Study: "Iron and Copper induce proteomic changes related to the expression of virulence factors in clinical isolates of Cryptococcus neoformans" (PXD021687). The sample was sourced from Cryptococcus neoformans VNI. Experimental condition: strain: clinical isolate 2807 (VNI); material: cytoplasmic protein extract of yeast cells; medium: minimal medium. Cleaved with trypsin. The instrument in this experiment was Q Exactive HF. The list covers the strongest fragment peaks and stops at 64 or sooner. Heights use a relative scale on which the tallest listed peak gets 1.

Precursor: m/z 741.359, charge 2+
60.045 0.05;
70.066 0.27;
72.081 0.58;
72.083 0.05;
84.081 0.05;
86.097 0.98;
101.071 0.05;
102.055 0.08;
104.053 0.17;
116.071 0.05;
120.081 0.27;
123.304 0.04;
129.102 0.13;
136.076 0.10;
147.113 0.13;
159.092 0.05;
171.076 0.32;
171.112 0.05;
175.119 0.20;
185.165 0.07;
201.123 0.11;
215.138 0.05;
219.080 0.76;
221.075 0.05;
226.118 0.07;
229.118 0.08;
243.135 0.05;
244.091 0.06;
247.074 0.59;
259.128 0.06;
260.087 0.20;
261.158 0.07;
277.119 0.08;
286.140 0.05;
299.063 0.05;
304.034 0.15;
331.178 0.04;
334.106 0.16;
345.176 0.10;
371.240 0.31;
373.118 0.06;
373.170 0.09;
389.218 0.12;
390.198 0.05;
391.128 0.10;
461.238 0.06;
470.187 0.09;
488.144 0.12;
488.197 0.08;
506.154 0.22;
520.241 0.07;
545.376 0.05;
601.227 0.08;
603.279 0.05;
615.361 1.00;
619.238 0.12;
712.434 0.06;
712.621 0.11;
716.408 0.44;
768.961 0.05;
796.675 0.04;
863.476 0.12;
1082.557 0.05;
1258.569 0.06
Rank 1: DMSGDLFTPFPVR (0.99)
Modified residues: none | Formula: C67H100N16O20S | Calculated monoisotopic mass: 1480.7021 Da | Explained intensity: 72% | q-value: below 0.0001 | Source protein: Alpha-1,3-mannosyltransferase (CNAG_06016, J9VXW1) | Organism: Cryptococcus neoformans | Measured neutral mass: 1480.703 Da | Residues whose order the peaks leave open: D1-M2, P9-F10, P11-V12
Peaks accounted for:
* 175.119 = y1 +R
* 371.240 = y3 +PV
* 615.361 = y5 +PF
* 716.408 = y6 +T
* 863.476 = y7 +F
* 247.074 = b2 +DM
* 334.106 = b3 +S
* 391.128 = b4 +G
* 506.154 = b5 +D
* 619.238 = b6 +L
* 373.118 = b4-H2O
* 488.144 = b5-H2O
* 601.227 = b6-H2O
* 219.080 = a2
* 201.123 = int DL-CO
* 229.118 = int DL
* 260.087 = int SGD
* 261.158 = int LF
* 286.140 = int GDL
* 373.170 = int SGDL
* 60.045 = S immonium
* 70.066 = P immonium
* 72.081 = V immonium
* 86.097 = L/I immonium
* 104.053 = M immonium
* 120.081 = F immonium